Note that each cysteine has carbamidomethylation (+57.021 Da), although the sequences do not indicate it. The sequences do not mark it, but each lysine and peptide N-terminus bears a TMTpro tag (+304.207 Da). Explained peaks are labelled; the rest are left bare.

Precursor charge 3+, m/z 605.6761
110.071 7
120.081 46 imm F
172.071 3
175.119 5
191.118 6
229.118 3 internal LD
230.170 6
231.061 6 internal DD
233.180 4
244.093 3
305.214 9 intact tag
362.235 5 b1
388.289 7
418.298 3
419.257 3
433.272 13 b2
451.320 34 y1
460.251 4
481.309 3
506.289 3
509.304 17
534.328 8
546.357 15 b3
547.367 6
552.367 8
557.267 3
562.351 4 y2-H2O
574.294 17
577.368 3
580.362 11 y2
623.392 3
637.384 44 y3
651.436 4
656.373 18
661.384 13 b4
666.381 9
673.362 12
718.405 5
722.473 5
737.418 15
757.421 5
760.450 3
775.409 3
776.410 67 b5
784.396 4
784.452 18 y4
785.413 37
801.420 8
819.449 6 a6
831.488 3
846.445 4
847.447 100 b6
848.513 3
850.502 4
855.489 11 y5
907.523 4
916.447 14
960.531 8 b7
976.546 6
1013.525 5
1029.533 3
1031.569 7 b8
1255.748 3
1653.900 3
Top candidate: GALDDAIAFGEK
How sure: 0.99
Modifications: only the fixed ones
Theoretical neutral mass: 1814.0071 Da
Error: -0.4 ppm
Backbone bonds with an ion: 11 of 11
Organism: Rattus norvegicus
Precursor neutral mass: 1814.006 Da
Residues the ladder does not order: none

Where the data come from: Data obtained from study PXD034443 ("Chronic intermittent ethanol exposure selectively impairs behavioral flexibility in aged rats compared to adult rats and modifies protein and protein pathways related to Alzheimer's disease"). The material is from Rattus norvegicus. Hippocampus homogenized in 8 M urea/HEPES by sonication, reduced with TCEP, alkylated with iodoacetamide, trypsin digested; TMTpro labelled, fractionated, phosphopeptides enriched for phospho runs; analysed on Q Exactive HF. The sample: material: hippocampus; time: aged (70 weeks old at start); tmt mix: ethanol gavage and water gavage rats; fraction: 23. Digestion was done with trypsin. MS/MS acquired on Q Exactive HF.